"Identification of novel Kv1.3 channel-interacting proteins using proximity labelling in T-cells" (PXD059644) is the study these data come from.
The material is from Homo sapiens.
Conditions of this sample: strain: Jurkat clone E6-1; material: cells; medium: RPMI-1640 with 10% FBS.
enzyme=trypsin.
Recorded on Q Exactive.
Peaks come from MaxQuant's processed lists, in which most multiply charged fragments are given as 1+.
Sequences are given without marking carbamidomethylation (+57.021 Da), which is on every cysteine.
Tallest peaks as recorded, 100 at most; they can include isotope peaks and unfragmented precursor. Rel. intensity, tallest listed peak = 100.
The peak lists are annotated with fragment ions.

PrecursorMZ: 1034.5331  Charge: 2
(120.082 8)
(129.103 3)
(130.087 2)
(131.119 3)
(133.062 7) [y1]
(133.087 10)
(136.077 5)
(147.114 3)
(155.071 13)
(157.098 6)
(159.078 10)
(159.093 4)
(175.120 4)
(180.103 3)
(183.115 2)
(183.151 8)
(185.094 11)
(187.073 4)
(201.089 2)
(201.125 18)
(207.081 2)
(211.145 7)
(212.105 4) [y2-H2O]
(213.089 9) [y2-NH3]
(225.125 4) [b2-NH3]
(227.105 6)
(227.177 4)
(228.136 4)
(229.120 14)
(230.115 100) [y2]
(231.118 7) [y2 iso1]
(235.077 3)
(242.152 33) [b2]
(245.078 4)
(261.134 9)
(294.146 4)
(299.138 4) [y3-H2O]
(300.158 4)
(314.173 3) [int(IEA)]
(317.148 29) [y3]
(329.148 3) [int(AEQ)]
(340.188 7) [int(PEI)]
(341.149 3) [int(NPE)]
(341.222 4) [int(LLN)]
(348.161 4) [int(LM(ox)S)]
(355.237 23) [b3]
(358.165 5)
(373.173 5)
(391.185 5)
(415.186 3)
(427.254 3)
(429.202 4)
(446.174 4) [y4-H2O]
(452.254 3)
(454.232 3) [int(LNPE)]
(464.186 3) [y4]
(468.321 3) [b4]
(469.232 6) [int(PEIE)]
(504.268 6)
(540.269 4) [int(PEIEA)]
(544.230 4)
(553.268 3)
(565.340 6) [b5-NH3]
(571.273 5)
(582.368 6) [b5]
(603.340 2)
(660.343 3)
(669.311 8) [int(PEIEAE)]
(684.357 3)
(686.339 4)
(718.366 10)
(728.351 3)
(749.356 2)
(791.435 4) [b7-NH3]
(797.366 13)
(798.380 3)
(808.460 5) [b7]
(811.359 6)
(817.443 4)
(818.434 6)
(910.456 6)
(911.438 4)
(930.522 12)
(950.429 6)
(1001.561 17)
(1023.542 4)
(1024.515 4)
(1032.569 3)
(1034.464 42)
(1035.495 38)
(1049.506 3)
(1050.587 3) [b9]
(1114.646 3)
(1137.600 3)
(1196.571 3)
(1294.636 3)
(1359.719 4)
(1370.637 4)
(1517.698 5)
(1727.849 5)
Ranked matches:
1) LQLLNPEIEAEQILM(ox)SPN: near certain
PTMs: oxidation on M15
Calculated monoisotopic mass: 2067.0558 Da
Mass error: -2.0 ppm
Bond coverage: 10 of 17
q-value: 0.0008
Protein match: Nuclear pore membrane glycoprotein 210 (NUP210, Q8TEM1)
Protein positions: 1286-1303
Organism: Homo sapiens